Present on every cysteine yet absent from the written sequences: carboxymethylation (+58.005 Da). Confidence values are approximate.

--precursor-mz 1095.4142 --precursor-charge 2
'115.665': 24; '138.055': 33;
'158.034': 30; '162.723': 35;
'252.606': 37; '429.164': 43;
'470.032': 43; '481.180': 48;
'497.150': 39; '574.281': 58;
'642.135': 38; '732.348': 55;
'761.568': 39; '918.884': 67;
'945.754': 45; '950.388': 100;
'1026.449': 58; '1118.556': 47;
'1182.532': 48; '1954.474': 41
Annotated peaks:
429.164  int PSDE
574.281  y4
732.348  y6
950.388  y17++
1026.449  y8
1182.532  y10
Best match: ECPSDECGAGVFM[Oxidation]ASHFDR, strong
Modifications: oxidation on M13
Elemental formula: C89H128N24O35S3
Explained intensity: 39%
Bond coverage: 5 of 18
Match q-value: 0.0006
Observed mass: 2188.814 Da
Stretches of unproven order: E1-C2, P3-A9, G10-V11, F12-M13, A14-S15, H16-R19

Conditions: The origin of the sample is Homo sapiens. The sample: material: immortalized podocytes, streptavidin pulldown; treatment: BioID bait Rac1; genotype: nucleotide-free mutant. The protease used was trypsin. MS instrument: Orbitrap Fusion.